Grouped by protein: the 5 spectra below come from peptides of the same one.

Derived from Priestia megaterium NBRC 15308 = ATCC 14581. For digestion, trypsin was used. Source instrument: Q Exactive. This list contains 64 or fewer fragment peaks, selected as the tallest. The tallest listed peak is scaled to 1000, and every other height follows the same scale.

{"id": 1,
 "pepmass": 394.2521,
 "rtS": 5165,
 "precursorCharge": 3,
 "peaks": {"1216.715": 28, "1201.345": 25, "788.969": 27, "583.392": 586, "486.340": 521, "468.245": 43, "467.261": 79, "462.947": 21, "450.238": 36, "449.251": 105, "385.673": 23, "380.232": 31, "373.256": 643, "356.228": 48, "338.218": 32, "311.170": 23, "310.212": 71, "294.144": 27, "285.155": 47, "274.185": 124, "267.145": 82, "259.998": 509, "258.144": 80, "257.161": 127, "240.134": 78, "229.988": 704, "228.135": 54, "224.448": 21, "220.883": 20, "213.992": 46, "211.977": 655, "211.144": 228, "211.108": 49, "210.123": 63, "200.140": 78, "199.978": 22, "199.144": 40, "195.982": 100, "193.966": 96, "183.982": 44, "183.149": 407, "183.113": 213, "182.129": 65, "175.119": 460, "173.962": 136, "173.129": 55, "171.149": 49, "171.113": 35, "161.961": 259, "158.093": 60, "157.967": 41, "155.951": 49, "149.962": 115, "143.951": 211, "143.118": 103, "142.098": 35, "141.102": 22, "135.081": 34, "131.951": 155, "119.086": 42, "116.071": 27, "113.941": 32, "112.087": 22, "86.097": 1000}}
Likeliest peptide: QVGLSLPLVVR
Confidence in the match: very high
Fragment assignments: 86.097 (immonium L/I); 112.087 (immonium R-NH3); 143.118 (int GL-CO); 158.093 (y1-NH3); 171.113 (int GL); 171.149 (int VV-CO); 175.119 (y1); 183.149 (int LP-CO); 199.144 (int VV); 200.140 (a2); 210.123 (b2-H2O); 211.108 (b2-NH3); 211.144 (int LP); 228.135 (b2); 240.134 (int GLS-H2O); 257.161 (a3); 258.144 (int GLS); 267.145 (b3-H2O); 274.185 (y2); 285.155 (b3); 310.212 (int PLV); 356.228 (y3-NH3); 373.256 (y3); 380.232 (b4-H2O); 467.261 (b5-H2O); 468.245 (b5-NH3); 486.340 (y4); 583.392 (y5)

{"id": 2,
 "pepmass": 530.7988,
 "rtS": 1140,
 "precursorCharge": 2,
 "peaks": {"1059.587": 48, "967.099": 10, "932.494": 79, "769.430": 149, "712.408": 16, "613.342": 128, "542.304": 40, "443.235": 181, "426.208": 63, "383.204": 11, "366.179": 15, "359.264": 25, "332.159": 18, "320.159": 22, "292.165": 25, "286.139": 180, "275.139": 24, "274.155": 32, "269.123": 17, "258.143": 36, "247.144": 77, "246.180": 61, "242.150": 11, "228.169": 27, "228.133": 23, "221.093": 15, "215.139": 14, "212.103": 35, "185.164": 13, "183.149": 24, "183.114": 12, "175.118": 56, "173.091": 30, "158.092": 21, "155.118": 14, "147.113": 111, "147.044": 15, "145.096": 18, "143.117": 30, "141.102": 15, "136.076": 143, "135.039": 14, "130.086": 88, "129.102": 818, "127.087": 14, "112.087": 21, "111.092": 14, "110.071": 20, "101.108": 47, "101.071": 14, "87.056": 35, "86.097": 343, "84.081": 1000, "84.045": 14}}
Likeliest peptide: KYGVAVPNGR
Confidence in the match: very high
Fragment assignments: 84.081 (immonium K-NH3); 87.056 (immonium N); 101.108 (a1); 112.087 (immonium R-NH3); 136.076 (immonium Y); 158.092 (y1-NH3); 175.118 (y1); 228.133 (int GVA); 269.123 (int PNG); 274.155 (b2-H2O); 275.139 (b2-NH3); 292.165 (b2); 320.159 (int YGV); 332.159 (b3-NH3); 426.208 (y4-NH3); 443.235 (y4); 542.304 (y5); 613.342 (y6); 712.408 (y7); 769.430 (y8); 932.494 (y9)

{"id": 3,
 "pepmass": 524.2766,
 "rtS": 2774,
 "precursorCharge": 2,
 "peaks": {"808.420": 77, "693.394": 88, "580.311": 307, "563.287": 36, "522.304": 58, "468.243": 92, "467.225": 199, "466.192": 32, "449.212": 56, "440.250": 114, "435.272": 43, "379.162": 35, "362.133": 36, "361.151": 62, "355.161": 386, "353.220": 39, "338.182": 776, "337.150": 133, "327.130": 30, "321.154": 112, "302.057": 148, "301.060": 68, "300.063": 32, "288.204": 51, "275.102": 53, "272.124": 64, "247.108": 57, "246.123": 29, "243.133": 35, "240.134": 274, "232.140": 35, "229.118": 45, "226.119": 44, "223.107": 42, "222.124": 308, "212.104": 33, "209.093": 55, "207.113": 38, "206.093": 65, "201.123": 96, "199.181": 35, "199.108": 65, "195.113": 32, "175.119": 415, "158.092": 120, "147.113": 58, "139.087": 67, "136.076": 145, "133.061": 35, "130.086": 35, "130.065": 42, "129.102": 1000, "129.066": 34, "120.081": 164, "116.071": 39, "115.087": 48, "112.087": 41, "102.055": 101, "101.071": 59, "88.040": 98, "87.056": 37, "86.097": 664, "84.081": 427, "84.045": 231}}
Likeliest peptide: [Gln->pyro-Glu]-QKDILEYR
Confidence in the match: very high
Fragment assignments: 84.045 (a1); 84.081 (immonium K-NH3); 86.097 (immonium L/I); 88.040 (immonium D); 101.071 (immonium Q); 102.055 (immonium E); 112.087 (immonium R-NH3); 136.076 (immonium Y); 158.092 (y1-NH3); 175.119 (y1); 201.123 (int DI-CO); 222.124 (b2-H2O); 223.107 (b2-NH3); 229.118 (int DI); 240.134 (b2); 243.133 (int LE); 321.154 (y2-NH3); 337.150 (b3-H2O); 338.182 (y2); 355.161 (b3); 440.250 (a4); 449.212 (y3-H2O); 467.225 (y3); 468.243 (b4); 563.287 (y4-NH3); 580.311 (y4); 693.394 (y5); 808.420 (y6)

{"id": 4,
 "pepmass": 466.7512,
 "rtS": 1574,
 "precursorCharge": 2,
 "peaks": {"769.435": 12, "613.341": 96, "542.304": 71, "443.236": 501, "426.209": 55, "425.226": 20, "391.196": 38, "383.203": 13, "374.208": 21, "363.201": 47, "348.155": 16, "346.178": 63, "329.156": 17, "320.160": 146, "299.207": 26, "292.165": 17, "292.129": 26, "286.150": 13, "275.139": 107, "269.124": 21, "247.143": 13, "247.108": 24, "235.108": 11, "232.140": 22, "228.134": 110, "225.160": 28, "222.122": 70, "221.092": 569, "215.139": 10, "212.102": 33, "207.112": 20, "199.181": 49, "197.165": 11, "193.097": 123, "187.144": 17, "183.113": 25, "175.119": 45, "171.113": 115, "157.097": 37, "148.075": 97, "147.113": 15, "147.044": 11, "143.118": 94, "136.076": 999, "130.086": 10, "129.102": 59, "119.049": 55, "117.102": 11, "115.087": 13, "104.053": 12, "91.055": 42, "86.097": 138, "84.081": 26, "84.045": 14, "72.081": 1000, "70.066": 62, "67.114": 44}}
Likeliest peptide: YGVAVPNGR
Confidence in the match: very high
Fragment assignments: 70.066 (immonium P); 72.081 (immonium V); 129.102 (int GV-CO); 136.076 (immonium Y); 143.118 (int VA-CO); 157.097 (int GV); 171.113 (int VA); 175.119 (y1); 193.097 (a2); 212.102 (int PN); 221.092 (b2); 222.122 (y4^2); 228.134 (int GVA); 232.140 (y2); 269.124 (int PNG); 292.165 (a3); 320.160 (b3); 329.156 (y3-NH3); 363.201 (a4); 391.196 (b4); 425.226 (y4-H2O); 426.209 (y4-NH3); 443.236 (y4); 542.304 (y5); 613.341 (y6); 769.435 (y8)

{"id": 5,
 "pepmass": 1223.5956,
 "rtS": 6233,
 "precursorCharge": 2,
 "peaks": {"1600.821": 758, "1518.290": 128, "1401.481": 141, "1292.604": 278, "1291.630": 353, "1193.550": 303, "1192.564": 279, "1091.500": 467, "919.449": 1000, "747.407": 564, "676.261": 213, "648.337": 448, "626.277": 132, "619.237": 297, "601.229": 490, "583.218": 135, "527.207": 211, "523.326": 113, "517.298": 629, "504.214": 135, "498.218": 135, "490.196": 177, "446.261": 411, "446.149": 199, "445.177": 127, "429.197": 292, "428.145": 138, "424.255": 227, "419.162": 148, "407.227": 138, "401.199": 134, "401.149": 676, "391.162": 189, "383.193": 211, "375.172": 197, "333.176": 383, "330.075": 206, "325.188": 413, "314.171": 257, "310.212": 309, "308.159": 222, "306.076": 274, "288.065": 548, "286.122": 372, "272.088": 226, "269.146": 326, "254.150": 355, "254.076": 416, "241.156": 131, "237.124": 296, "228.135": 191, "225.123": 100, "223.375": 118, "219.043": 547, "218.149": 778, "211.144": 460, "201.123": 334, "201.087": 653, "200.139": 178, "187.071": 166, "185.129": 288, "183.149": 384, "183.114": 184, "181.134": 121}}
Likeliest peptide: DCSIAEINPLVVTGDGDVMALDAK
Confidence in the match: very high
Fragment assignments: 183.149 (int PL-CO); 185.129 (int IA); 187.071 (int DA); 200.139 (y2-H2O); 201.087 (int AE); 201.123 (y2-NH3); 211.144 (int PL); 218.149 (y2); 219.043 (b2); 228.135 (int IN); 288.065 (b3-H2O); 306.076 (b3); 310.212 (int PLV); 314.171 (int IAE); 325.188 (int INP); 333.176 (y3); 375.172 (int CSIA); 391.162 (a4); 401.149 (b4-H2O); 401.199 (int SIAE); 419.162 (b4); 424.255 (int NPLV); 446.261 (y4); 490.196 (b5); 517.298 (y5); 601.229 (b6-H2O); 619.237 (b6); 648.337 (y6); 747.407 (y7); 919.449 (y9); 1091.500 (y11); 1600.821 (y16)

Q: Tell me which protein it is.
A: Succinate--CoA ligase [ADP-forming] subunit beta (sucC, A0A0B6AYZ8).

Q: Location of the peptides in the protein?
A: KYGVAVPNGR (14-23), YGVAVPNGR (15-23), DCSIAEINPLVVTGDGDVMALDAK (192-215), QKDILEYR (226-233), QVGLSLPLVVR (338-348).

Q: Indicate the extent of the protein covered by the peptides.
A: Out of 386 residues, 53; that is 14%.